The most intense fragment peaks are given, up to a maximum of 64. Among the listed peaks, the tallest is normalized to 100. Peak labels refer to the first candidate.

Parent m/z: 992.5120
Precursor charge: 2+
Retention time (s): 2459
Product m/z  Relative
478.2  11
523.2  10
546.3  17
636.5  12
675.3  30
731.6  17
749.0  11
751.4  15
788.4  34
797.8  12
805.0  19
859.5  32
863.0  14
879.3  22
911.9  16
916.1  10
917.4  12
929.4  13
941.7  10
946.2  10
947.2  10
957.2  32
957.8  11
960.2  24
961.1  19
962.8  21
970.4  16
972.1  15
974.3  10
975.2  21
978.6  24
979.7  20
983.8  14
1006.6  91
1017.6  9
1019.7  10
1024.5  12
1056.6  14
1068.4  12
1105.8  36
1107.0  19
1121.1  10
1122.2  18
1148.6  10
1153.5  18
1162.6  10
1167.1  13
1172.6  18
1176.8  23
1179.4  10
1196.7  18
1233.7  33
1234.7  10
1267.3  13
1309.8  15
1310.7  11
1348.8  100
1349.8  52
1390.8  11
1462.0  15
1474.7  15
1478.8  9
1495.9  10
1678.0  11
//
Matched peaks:
* 546.3 = y5
* 675.3 = y6 +E
* 788.4 = y7 +L
* 859.5 = y8 +A
* 1006.6 = y9 +F
* 1105.8 = y10 +V
* 1176.8 = y11 +A
* 1233.7 = y12 +G
* 1348.8 = y13 +N(+0.98)
* 1462.0 = y14 +L
* 731.6 = y14(2+)
* 805.0 = y15(2+) +F
* 523.2 = b4
* 636.5 = b5 +L
* 751.4 = b6 +N(+0.98)
* 879.3 = b8 +GA
* 978.6 = b9 +V
* 1196.7 = b11 +FA
* 1309.8 = b12 +L
* 1495.9 = b14 +EG
* 1478.8 = b14-17
* 1678.0 = b16-18
* 983.8 = prec-18(2+)
* 1234.7 = y12 iso1
* 1310.7 = b12 iso1
* 1349.8 = y13 iso1
Hits:
* IFDFLN(+0.98)GAVFALEGSINR: secure
Monoisotopic mass: 1983.0102 Da
Mass error: -0.4 ppm
Share of listed intensity explained: 56%
Organism: Eubacterium limosum
Stretches of unproven order: I1-D3, S15-R18

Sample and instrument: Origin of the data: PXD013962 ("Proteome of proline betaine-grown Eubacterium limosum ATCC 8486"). This sample is of Eubacterium limosum origin. Recorded for this sample: strain: ATCC 8486; material: cells; medium: defined medium with 50 mM proline betaine; treatment: growth substrate proline betaine. The enzyme used for digestion was trypsin. The instrument in this experiment was Orbitrap Fusion. Fragment m/z values are accurate only to about 0.5.